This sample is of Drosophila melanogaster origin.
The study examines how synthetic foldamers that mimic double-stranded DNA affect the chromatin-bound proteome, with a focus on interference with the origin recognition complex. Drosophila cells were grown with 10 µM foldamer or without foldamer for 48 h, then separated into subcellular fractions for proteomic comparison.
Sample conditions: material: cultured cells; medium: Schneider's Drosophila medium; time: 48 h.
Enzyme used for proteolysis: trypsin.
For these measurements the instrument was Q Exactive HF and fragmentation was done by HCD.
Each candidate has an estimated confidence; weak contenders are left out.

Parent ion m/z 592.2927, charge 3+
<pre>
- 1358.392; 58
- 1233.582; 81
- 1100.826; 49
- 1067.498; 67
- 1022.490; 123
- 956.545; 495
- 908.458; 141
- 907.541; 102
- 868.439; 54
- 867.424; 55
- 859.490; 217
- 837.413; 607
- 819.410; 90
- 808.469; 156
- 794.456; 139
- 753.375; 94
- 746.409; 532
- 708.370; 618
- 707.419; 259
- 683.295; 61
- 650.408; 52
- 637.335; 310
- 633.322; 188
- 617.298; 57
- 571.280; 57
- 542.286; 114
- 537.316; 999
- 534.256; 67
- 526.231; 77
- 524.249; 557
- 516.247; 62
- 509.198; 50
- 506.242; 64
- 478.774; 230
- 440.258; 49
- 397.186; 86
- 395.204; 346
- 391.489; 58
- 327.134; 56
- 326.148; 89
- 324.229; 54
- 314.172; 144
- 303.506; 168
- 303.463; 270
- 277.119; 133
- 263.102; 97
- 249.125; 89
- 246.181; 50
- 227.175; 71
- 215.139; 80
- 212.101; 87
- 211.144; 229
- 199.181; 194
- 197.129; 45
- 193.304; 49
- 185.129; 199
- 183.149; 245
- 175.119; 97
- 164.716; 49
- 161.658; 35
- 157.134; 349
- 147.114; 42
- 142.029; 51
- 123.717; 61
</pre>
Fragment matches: {"a2": 157.13, "y1": 175.12, "b2": 185.13, "b3": 314.17, "internal PNN": 326.15, "y3": 395.20, "internal PNNA": 397.19, "y4-H2O": 506.24, "y4": 524.25, "internal PNNAE": 526.23, "b5": 542.29, "y11++": 617.30, "y5": 637.34, "y6": 708.37, "b7": 753.38, "y7-H2O": 819.41, "y7": 837.41, "b8": 867.42, "y8": 908.46, "y9": 1022.49, "b10": 1067.50, "y11": 1233.58}
Sequence: ALELDPNNAEAIEGYR
ID confidence: 0.99
PTMs: none
Molecular formula: C76H119N21O28
Monoisotopic mass: 1773.8533 Da
Precursor error: +1.6 ppm
Backbone bonds with an ion: 11 of 15
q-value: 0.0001
Protein match: Stress-induced-phosphoprotein 1 (Stip1, Q9VPN5)
Position in protein: 404-419
Organism: Drosophila melanogaster
Order not shown by the fragments: A1-L2, L4-D5, P6-N7, G14-Y15
Likely also present: LIPLLGNSEVK, charge 2, m/z 591.86; its peaks: y1 147.11, b2 227.18, y2 246.18, b3 324.23, y6 633.32, y7 746.41, y8 859.49, y9 956.55